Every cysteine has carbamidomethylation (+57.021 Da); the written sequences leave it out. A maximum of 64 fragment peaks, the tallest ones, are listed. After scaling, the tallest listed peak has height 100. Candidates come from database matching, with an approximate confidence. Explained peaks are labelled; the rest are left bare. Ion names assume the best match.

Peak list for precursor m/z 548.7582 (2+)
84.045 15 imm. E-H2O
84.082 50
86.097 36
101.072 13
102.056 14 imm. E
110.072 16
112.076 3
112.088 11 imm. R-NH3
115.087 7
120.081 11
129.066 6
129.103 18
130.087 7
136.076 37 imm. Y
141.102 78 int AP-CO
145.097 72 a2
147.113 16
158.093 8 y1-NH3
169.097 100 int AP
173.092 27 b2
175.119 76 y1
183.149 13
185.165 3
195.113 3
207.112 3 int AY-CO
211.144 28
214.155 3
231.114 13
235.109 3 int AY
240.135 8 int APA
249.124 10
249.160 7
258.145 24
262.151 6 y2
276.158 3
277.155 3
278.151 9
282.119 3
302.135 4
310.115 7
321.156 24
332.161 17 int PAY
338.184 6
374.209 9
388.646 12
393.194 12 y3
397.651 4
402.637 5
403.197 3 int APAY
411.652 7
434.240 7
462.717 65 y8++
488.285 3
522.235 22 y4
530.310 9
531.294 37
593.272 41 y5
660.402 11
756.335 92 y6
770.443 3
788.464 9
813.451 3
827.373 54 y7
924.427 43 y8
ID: TAPAYAEMSR (confidence 0.99)
Mass error: -0.0 ppm
Measured neutral mass: 1095.502 Da

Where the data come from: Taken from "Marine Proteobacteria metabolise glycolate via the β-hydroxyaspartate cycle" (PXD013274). Sample organism: Paracoccus denitrificans PD1222. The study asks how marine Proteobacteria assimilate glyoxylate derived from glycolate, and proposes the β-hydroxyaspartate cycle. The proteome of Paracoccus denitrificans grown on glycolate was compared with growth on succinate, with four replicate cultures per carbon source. Enzyme used for proteolysis: trypsin. The mass spectrometer was Q Exactive.